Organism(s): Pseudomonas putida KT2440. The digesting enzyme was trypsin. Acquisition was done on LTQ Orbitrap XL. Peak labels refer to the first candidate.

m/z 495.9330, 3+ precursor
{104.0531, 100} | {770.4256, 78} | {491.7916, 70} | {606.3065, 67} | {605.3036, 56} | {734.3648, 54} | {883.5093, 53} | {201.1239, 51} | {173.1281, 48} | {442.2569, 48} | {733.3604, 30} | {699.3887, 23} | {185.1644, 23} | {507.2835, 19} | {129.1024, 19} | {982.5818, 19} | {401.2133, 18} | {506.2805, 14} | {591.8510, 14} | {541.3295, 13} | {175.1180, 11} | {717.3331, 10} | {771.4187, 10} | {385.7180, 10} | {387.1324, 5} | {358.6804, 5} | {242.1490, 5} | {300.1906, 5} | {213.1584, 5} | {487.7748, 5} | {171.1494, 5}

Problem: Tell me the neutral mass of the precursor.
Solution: 1484.777 Da [(m/z − 1.00728) × 3].

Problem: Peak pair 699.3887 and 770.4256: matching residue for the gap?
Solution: Observed 71.0369, residue mass 71.0371, matched to alanine (A).

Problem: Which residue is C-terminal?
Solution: That is lysine (K).

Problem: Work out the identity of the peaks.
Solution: [(699.3887, "y7"), (770.4256, "y8"), (385.7180, "y8(2+)"), (883.5093, "y9"), (442.2569, "y9(2+)"), (982.5818, "y10"), (491.7916, "y10(2+)"), (541.3295, "y11(2+)"), (591.8510, "y12(2+)"), (606.3065, "b12(2+)"), (129.1024, "y1-H2O"), (387.1324, "b4-H2O"), (173.1281, "internal TV-CO"), (185.1644, "internal VI-CO"), (201.1239, "internal TV"), (213.1584, "internal VI"), (242.1490, "internal IAG"), (300.1906, "internal TVV"), (104.0531, "immonium M")]

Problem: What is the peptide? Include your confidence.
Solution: DGMTVVIAGRPNAGK
Match probability: 0.99

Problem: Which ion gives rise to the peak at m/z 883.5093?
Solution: That's y9 at m/z 883.5093, in other words the last 9 residues (IAGRPNAGK), charge 1+.